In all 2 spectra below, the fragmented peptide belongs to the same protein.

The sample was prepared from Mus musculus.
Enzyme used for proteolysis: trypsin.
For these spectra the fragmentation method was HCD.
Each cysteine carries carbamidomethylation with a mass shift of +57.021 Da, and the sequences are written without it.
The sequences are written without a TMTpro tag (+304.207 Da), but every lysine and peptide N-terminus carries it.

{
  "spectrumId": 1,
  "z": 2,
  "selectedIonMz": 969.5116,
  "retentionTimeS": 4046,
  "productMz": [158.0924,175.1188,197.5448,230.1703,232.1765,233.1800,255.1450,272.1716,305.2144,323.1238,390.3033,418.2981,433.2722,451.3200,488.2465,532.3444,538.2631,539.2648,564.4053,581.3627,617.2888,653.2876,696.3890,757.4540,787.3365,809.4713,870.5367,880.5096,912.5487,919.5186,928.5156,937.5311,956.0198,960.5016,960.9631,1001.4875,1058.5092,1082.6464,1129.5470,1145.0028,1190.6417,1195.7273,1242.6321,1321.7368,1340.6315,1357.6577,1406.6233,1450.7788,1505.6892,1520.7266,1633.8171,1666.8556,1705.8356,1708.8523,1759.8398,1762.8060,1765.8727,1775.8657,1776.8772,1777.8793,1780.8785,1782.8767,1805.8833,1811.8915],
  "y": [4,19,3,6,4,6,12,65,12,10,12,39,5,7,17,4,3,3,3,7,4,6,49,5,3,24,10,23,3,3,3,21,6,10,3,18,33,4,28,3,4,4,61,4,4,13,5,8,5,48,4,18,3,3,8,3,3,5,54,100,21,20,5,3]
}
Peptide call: LYDLAGPSSIESEPR (confident, 99%)
Identified fragments: 158.0924 is y1-NH3+ | 175.1188 is y1+ | 255.1450 is y2-NH3+ | 272.1716 is y2+ | 305.2144 is intact tag | 390.3033 is a1+ | 418.2981 is b1+ | 488.2465 is y4+ | 581.3627 is b2+ | 617.2888 is y5+ | 696.3890 is b3+ | 809.4713 is b4+ | 880.5096 is b5+ | 919.5186 is b6-H2O+ | 937.5311 is b6+ | 960.5016 is precursor-H2O++ | 1001.4875 is y9+ | 1058.5092 is y10+ | 1129.5470 is y11+ | 1190.6417 is b9-H2O+ | 1242.6321 is y12+ | 1321.7368 is b10+ | 1340.6315 is y13-NH3+ | 1357.6577 is y13+ | 1450.7788 is b11+ | 1520.7266 is y14+ | 1666.8556 is b13+

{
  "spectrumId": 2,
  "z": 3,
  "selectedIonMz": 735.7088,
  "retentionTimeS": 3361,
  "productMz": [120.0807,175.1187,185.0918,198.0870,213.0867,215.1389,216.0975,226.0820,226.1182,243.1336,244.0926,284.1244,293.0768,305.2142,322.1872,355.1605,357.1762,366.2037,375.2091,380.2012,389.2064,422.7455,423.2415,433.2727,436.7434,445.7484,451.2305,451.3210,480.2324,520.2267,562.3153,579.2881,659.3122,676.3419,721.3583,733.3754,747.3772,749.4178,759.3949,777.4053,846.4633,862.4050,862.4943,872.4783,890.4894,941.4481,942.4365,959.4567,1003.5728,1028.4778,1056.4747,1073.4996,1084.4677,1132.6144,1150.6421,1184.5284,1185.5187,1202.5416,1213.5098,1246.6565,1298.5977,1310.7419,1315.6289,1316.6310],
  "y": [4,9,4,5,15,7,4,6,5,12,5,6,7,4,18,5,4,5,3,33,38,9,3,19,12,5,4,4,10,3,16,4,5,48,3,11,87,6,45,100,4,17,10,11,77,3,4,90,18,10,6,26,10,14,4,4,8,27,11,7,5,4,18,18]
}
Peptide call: QENTIIENPDAPQEFR (confident, 99%)
Identified fragments: 120.0807 is Imm-F | 175.1187 is y1+ | 185.0918 is int. PD-CO | 198.0870 is int. NT-H2O | 213.0867 is int. PD | 215.1389 is int. TI | 216.0975 is int. NT | 226.0820 is int. EN-H2O | 226.1182 is y3++ | 243.1336 is int. IE | 244.0926 is int. EN | 284.1244 is int. PDA | 305.2142 is intact tag | 322.1872 is y2+ | 355.1605 is int. PQE | 357.1762 is int. IEN | 433.2727 is b1+ | 451.2305 is y3+ | 480.2324 is y8++ | 562.3153 is b2+ | 579.2881 is y4+ | 659.3122 is y5-NH3+ | 676.3419 is y5+ | 747.3772 is y6+ | 759.3949 is b4-H2O+ | 777.4053 is b4+ | 862.4050 is y7+ | 862.4943 is a5+ | 872.4783 is b5-H2O+ | 890.4894 is b5+ | 941.4481 is y8-H2O+ | 942.4365 is y8-NH3+ | 959.4567 is y8+ | 1003.5728 is b6+ | 1056.4747 is y9-NH3+ | 1073.4996 is y9+ | 1132.6144 is b7+ | 1184.5284 is y10-H2O+ | 1185.5187 is y10-NH3+ | 1202.5416 is y10+ | 1246.6565 is b8+ | 1298.5977 is y11-NH3+ | 1315.6289 is y11+ | 1316.6310 is y11+ 13C

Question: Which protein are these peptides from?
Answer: Brefeldin A-inhibited guanine nucleotide-exchange protein 3 (Arfgef3, Q3UGY8).